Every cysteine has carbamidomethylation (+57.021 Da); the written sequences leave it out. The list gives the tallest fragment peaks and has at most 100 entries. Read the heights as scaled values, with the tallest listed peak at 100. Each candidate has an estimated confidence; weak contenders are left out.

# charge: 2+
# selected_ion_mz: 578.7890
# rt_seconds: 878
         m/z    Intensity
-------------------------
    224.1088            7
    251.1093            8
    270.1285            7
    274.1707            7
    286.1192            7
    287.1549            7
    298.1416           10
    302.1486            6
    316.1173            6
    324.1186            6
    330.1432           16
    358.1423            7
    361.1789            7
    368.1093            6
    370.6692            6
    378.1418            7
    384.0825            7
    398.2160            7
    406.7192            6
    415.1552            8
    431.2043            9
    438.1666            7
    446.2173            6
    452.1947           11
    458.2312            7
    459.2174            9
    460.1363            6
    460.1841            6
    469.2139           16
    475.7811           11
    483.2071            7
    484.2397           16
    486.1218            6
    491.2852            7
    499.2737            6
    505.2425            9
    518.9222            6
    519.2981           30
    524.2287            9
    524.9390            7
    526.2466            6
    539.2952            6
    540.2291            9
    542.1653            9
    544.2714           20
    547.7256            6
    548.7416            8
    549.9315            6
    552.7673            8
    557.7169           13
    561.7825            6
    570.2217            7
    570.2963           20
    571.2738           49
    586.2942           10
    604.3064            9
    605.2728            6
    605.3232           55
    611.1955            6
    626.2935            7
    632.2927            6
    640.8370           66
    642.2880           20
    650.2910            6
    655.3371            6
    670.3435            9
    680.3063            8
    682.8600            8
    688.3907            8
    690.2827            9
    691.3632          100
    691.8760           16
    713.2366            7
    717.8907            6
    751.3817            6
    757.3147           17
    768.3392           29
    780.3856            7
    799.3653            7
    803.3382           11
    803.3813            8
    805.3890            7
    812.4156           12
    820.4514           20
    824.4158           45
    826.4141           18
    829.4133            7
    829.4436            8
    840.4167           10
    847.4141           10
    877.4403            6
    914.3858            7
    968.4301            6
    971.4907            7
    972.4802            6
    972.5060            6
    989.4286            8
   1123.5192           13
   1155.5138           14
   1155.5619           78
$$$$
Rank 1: GAGFAT(-h2o)VSSSYK (tentative)
Precursor neutral mass: 1155.563 Da
Annotated peaks: y4 484.24; y5 571.27; y6 670.34; y8 824.42; y9 971.49; b7 586.29; b6-H2O 469.21

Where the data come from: Proteins were cut into peptides with trypsin. Spectra were acquired on timsTOF Pro.